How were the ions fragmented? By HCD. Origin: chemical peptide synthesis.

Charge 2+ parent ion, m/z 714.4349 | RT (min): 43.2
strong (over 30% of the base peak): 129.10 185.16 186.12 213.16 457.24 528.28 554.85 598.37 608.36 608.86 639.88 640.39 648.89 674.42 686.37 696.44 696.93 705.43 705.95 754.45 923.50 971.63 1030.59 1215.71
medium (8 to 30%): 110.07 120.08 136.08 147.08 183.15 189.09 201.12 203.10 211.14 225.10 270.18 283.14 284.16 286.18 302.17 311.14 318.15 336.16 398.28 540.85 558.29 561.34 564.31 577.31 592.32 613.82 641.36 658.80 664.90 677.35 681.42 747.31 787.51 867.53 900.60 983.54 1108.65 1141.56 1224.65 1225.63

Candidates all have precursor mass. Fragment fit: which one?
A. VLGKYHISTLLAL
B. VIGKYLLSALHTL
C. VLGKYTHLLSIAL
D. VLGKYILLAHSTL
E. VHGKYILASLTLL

VLGKYILLAHSTL, option D.

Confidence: 0.99
Fragment annotation: 1030.59 y9; 598.37 b11^2; 186.12 internal-GK; 457.24 y4; 185.16 a2; 608.86 y11^2 M+1; 754.45 y7; 528.28 y5; 608.36 y11^2; 648.89 b12^2; 971.63 b9; 705.43 precursor-H2O^2; 554.85 b10^2; 1215.71 y11; 640.39 b12-H2O^2 M+1; 674.42 b6; 639.88 b12-H2O^2; 213.16 b2; 900.60 b8; 641.36 y6; 867.53 y8; 561.34 b5; 664.90 y12^2; 110.07 immonium H; 398.28 b4; 787.51 b7; 225.10 internal-HS; 189.09 internal-ST; 136.08 immonium Y; 302.17 y3-H2O; 270.18 b3